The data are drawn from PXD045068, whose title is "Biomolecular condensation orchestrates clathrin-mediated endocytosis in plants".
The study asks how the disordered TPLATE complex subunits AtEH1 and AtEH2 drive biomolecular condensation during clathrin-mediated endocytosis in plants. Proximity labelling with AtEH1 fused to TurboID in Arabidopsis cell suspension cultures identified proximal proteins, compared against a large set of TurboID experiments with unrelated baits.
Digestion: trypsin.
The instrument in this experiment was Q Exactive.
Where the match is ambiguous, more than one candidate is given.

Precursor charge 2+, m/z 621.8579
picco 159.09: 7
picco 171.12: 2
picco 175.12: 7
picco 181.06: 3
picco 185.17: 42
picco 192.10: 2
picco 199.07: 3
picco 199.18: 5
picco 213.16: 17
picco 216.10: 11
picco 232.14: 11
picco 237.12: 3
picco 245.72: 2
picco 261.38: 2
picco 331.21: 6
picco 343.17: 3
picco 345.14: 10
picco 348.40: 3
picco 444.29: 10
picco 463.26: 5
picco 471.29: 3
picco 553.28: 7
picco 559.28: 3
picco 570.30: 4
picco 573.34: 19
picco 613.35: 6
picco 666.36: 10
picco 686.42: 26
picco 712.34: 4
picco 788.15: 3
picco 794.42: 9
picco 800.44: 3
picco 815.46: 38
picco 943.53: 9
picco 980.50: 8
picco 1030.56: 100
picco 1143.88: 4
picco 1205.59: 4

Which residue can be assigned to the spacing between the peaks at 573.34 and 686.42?
Observed difference: 113.08. Matching residue: leucine or isoleucine (L/I). Residue mass: 113.08.

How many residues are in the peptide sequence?
The peptide has 11 residues.

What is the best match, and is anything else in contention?
LVSQELEIVGR 99%

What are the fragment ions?
m/z 1030.56: y9
m/z 185.17: a2
m/z 815.46: y7
m/z 686.42: y6
m/z 573.34: y5
m/z 213.16: b2
m/z 216.10: internal SQ
m/z 232.14: y2
m/z 444.29: y4
m/z 345.14: internal SQE
m/z 943.53: y8
m/z 175.12: y1
m/z 613.35: parent-NH3++
m/z 331.21: y3
m/z 463.26: y8-H2O++

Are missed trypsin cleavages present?
None were missed.

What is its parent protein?
(thale cress) hypothetical protein (AT9943_LOCUS5896, A0A7G2EA08), residues 916 to 926; the same sequence is also encoded elsewhere (other genes: 5).